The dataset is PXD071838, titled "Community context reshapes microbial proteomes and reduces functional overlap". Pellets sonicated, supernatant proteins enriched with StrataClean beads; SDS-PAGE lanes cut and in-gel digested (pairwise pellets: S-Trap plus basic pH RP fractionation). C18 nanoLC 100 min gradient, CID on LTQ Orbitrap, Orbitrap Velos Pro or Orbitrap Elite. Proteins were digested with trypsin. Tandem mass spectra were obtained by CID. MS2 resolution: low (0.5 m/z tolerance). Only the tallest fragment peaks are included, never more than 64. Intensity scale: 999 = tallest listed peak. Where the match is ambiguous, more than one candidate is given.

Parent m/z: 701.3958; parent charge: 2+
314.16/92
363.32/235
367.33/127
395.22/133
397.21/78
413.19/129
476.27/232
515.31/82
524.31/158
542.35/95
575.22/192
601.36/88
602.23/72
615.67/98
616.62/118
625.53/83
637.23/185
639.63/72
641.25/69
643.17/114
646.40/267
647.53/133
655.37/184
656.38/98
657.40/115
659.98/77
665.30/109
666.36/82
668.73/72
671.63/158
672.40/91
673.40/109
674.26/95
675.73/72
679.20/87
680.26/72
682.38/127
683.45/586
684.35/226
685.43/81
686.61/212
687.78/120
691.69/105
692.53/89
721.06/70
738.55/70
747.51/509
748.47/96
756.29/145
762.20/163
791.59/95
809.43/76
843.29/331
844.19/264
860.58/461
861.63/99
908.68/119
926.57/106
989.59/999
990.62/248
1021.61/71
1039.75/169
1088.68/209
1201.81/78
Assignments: y(3) +SEK = 363.32, y(4) +I = 476.27, y(6) +AV = 646.40, y(7) +T = 747.51, y(8) +I = 860.58, y(9) +E = 989.59, y(10) +V = 1088.68, y(11) +L = 1201.81, y(11)++ = 601.36, b(3) +EAL = 314.16, b(4) +V = 413.19, b(5) +E = 542.35, b(6) +I = 655.37, b(7) +T = 756.29, b(9) +AV = 926.57, b(10) +I = 1039.75, b(4)-H2O = 395.22, b(5)-H2O = 524.31, b(7)-H2O = 738.55, b(8)-H2O = 809.43, b(10)-H2O = 1021.61, y(6) isotope = 647.53, b(6) isotope = 656.38, y(7) isotope = 748.47, y(8) isotope = 861.63, y(9) isotope = 990.62
Peptide call: EALVEITAVISEK, confident
Elemental formula: C62H108N14O22
Theoretical neutral mass: 1400.7763 Da
Precursor error: +0.6 ppm
Matched intensity: 51%
Backbone bonds with an ion: 8 of 12
Source protein: Elongation factor Ts (tsf, A0A1M5YT49)
Location: 127-139
Precursor neutral mass: 1400.777 Da
Residues whose order the peaks leave open: E1-A2, A8-V9, S11-K13